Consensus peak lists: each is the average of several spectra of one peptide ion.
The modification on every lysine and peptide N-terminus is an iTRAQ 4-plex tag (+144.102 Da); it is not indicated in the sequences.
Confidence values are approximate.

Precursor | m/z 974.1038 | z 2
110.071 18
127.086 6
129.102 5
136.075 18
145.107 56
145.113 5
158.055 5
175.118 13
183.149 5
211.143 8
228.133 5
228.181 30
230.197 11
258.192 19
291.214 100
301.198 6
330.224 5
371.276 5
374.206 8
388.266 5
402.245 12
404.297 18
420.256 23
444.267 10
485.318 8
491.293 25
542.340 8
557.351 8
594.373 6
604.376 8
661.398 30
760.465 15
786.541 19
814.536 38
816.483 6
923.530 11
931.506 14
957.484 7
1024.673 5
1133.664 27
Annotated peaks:
immonium Y	136.08
cleaved tag	145.11
internal PL-CO	183.15
internal PL	211.14
internal IN	228.13
a1	230.20
b1	258.19
y1	291.21
internal GK	330.22
b2	371.28
internal PLY	374.21
y2-H2O	402.25
y2	420.26
internal NGK	444.27
b3	485.32
y3	491.29
b4	542.34
internal INGK	557.35
b8²⁺	594.37
y4	604.38
y5	661.40
y6	760.47
a5	786.54
b5	814.54
y7	923.53
b7	1024.67
y9	1133.66
Assignment: IINGKPLYVGLAEK
Confidence in the match: high
Alternative assignments: n/a
Chemical formula: C83[13C]9H155N20[15N]3O22 | Share of listed intensity explained: 78% | Backbone bonds with an ion: 12 of 13

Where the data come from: The sample was sourced from Plasmodium falciparum. Spectra were acquired by HCD fragmentation.